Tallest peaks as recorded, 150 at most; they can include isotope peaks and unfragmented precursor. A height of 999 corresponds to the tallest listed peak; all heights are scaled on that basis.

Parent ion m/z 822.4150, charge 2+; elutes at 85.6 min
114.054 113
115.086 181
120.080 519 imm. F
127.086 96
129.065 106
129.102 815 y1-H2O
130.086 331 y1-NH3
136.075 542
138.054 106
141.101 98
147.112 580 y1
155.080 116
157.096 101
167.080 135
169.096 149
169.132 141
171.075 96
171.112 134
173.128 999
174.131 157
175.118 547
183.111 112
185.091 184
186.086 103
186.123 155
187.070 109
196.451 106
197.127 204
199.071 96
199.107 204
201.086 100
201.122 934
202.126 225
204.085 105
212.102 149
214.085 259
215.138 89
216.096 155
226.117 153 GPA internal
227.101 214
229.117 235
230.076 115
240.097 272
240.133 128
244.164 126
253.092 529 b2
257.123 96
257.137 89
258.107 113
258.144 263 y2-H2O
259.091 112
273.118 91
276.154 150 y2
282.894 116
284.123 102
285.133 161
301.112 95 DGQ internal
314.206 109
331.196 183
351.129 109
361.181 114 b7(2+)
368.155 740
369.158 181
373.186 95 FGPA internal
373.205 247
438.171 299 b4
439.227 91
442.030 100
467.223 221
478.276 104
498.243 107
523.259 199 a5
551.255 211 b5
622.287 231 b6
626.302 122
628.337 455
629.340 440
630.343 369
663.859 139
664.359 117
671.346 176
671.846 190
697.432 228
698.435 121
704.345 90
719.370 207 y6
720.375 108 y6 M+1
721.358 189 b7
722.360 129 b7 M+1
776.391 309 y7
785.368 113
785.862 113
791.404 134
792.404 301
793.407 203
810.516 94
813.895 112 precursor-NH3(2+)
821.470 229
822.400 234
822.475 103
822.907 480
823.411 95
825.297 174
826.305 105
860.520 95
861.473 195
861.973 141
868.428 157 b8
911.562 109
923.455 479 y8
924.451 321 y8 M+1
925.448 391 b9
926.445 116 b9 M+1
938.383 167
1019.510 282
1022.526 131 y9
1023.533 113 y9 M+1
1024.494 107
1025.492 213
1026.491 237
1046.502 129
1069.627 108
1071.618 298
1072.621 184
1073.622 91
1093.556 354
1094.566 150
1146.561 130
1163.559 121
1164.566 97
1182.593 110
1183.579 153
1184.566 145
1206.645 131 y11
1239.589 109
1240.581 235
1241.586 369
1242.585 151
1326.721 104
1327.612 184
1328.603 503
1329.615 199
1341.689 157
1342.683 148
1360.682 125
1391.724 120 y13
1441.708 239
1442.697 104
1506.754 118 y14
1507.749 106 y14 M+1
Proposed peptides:
1. HDGQIAVFGPAFQEK (confidence 0.99)
Mods: none
Monoisotopic mass: 1642.8104 Da
Precursor error: +3.1 ppm
Matched intensity: 26%
Bonds covered: 10 of 14
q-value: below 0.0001
Species: Sparus aurata

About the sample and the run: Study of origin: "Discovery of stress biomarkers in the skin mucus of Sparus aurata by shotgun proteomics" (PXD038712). Sampled organism(s): Sparus aurata. The sample: material: skin mucus; treatment: hypoxia. Protease used: trypsin. Run on Q Exactive.